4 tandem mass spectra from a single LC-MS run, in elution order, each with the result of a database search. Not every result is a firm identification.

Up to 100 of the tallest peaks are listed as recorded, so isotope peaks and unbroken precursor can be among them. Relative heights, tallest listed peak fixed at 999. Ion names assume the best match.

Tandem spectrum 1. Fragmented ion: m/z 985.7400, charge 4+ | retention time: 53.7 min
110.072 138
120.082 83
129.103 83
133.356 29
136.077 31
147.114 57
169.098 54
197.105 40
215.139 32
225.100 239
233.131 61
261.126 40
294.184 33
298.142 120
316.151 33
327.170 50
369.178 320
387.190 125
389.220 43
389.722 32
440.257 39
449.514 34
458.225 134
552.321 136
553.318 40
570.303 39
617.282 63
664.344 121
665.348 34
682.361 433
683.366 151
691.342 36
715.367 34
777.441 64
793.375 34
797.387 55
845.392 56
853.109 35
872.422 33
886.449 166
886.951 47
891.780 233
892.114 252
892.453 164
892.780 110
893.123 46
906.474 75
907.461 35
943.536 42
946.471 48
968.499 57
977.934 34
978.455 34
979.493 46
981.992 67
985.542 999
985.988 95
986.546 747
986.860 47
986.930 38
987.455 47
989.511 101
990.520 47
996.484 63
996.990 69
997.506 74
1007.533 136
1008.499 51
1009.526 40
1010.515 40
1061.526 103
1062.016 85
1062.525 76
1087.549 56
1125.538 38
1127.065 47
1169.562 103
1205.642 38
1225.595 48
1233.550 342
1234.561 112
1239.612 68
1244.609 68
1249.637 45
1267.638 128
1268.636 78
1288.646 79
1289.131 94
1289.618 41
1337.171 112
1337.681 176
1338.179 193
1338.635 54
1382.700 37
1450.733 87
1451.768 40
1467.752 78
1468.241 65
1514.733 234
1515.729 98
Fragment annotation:
110.072 → Imm-H
120.082 → Imm-F
129.103 → y1-H2O
136.077 → Imm-Y
147.114 → y1
197.105 → a2
225.100 → b2
294.184 → y2
327.170 → internal PTQ
389.220 → b7^2+
389.722 → b7^2+ iso1
440.257 → internal PTQI
552.321 → internal PPTQK
664.344 → b6
665.348 → b6 iso1
682.361 → y6
683.366 → y6 iso1
691.342 → y12^2+
777.441 → b7
797.387 → y7
891.780 → y24^3+
892.114 → y24^3+ iso1
892.453 → y24^3+ iso2
892.780 → y24^3+ iso3
906.474 → b8
989.511 → b9-H2O
990.520 → b9-H2O iso1
1007.533 → b9
1010.515 → y9
1061.526 → y19^2+
1087.549 → b10-NH3
1125.538 → y20^2+
1244.609 → y11
1249.637 → b11-H2O
1267.638 → b11
1268.636 → b11 iso1
1288.646 → y23^2+
1337.171 → y24^2+
1337.681 → y24^2+ iso1
1338.179 → y24^2+ iso2
Best candidate: HSPTQIIETPYPPTQKPNSNIQSHSFNVDPSGFFK
Probability correct: 90%
Monoisotopic mass: 3938.9228 Da | Protein's organism: Saccharomyces cerevisiae | Residues whose order the peaks leave open: H1-S2, P3-I6, P10-Y11, P13-Q15, P17-S23, S25-F26, N27-V28, P30-F33

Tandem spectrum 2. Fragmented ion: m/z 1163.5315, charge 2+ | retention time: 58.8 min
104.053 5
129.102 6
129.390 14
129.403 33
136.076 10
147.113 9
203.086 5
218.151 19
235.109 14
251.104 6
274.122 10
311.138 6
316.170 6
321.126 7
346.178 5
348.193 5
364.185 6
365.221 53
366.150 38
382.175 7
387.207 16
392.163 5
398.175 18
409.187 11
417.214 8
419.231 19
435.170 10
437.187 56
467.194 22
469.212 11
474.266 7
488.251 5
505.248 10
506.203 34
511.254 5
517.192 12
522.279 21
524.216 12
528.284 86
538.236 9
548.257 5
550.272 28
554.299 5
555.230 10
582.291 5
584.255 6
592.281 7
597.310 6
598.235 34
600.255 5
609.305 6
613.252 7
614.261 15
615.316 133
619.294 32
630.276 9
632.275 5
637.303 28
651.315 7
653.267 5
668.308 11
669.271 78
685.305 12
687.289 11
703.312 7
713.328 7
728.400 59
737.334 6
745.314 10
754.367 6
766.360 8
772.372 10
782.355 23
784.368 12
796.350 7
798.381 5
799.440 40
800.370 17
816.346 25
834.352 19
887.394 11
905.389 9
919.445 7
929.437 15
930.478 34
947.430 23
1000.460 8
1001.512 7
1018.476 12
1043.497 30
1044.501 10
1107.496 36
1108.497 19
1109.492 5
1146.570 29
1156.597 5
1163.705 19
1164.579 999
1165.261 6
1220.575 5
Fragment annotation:
104.053 → Imm-M
517.192 → b5
613.252 → b6-NH3
630.276 → b6
796.350 → y7
1043.497 → y10-CH4SO
1044.501 → y10-CH4SO iso1
1107.496 → y10
1108.497 → y10 iso1
1109.492 → y10 iso2
1220.575 → y11
Best candidate: TDNADILSM(+15.99)EIPVDM(+15.99)MQSAGR
Probability correct: 45%
Runners-up: TDNADILSM(+15.99)EIPVDMM(+15.99)QSAGR, 40%
Protein's organism: Saccharomyces cerevisiae

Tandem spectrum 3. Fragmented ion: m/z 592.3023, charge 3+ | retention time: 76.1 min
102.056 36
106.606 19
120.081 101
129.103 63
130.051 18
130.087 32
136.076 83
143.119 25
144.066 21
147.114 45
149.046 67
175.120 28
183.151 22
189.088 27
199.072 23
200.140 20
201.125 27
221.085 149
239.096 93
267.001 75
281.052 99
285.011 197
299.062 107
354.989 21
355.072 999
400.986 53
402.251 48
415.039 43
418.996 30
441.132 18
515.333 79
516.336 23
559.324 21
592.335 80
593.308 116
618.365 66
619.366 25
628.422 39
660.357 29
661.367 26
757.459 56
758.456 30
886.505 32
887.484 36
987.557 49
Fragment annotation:
102.056 → Imm-E
175.120 → y1
189.088 → a2
199.072 → b2-H2O
402.251 → y3
515.333 → y4
516.336 → y4 iso1
628.422 → y5
757.459 → y6
758.456 → y6 iso1
886.505 → y7
987.557 → y8
Best candidate: DTSNEQLTEELLNLR
Probability correct: 90%
Monoisotopic mass: 1773.8745 Da | Protein's organism: Saccharomyces cerevisiae | Residues whose order the peaks leave open: D1-L7, N13-L14

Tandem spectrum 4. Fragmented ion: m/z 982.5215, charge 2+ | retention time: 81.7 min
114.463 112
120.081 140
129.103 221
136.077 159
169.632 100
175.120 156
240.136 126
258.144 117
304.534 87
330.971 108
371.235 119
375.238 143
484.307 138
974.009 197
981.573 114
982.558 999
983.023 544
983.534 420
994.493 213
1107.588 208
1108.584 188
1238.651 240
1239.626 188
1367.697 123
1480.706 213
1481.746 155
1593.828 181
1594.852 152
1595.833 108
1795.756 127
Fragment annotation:
136.077 → Imm-Y
175.120 → y1
240.136 → b2-H2O
258.144 → b2
371.235 → b3
375.238 → y3
484.307 → b4
974.009 → prec-NH3^2+
994.493 → y8
1107.588 → y9
1108.584 → y9 iso1
1238.651 → y10
1480.706 → y12
1593.828 → y13
Best candidate: KEILNQMLNNLYDSIR
Probability correct: 90%
Monoisotopic mass: 1963.0197 Da | Protein's organism: Saccharomyces cerevisiae | Residues whose order the peaks leave open: K1-E2, N5-Q6, N9-D13, S14-I15

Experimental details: Organism: Saccharomyces cerevisiae. The study screens AMPylated (and phosphorylated) proteins in yeast mitochondria from wild-type cells and cells lacking the SelO-family AMPylase Fmp40. Percoll-purified mitochondria from both strains were analysed label-free, alongside Trx3-myc pull-downs from both backgrounds. A role for Atp16 serine 29 modification in ATP synthase coupling was then tested with point mutants. Sample conditions: material: mitochondria; genotype: fmp40 deletion; method: Orbitrap Exploris 480, DDA positive mode. Peptides were generated by digestion with trypsin. The data were collected using HCD fragmentation.